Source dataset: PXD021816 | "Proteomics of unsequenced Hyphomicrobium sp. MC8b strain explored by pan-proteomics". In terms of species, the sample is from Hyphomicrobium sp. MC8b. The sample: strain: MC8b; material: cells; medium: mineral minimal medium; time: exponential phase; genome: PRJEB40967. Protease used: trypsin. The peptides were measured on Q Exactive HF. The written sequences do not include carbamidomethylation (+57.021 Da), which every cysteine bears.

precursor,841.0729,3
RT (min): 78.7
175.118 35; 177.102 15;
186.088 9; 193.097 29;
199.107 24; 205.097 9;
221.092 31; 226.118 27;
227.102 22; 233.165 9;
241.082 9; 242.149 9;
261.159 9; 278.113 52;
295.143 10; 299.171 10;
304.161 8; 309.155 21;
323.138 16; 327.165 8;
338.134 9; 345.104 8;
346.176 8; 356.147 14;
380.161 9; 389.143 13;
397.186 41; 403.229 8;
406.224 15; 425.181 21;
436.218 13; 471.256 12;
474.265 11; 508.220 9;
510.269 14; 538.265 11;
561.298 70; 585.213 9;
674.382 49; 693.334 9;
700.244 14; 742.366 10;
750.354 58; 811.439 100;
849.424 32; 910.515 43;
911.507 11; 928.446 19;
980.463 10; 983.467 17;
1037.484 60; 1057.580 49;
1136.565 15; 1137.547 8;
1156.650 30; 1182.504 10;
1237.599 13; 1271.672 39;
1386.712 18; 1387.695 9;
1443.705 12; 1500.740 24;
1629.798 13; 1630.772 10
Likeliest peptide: GYGFIQPEEGGN[Deamidated]DVFVHISAVER
Reliability: 0.98
Modified residues: deamidation on N12 | Molecular formula: C113H165N29O37 | Precursor error: +1.9 ppm | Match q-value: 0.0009 | Protein match: Cold-shock DNA-binding protein family (SAMN04488557_2673, A0A1I7NPY7) | Observed mass: 2520.197 Da | Residues whose order the peaks leave open: G1-Y2, P7-E8
Peak identities: y1+ 175.118, int(GF-CO) 177.102, a2+ 193.097, int(PE-CO) 199.107, int(GF) 205.097, b2+ 221.092, int(QP) 226.118, int(PE) 227.102, int(FI-CO) 233.165, int(IQ) 242.149, int(FI) 261.159, b3+ 278.113, y2+ 304.161, int(PEE-H2O) 338.134, int(GGN[Deamidated]D) 345.104, int(PEE) 356.147, a4+ 397.186, y3+ 403.229, y7++ 406.224, b4+ 425.181, y4+ 474.265, a5+ 510.269, b5+ 538.265, y5+ 561.298, int(PEEGGN[Deamidated]) 585.213, y6+ 674.382, y14-NH3++ 742.366, y7+ 811.439, y8+ 910.515, y17++ 928.446, y18-H2O++ 983.467, y9+ 1057.580, y10+ 1156.650, y11+ 1271.672, y12+ 1386.712, y14+ 1500.740, y15+ 1629.798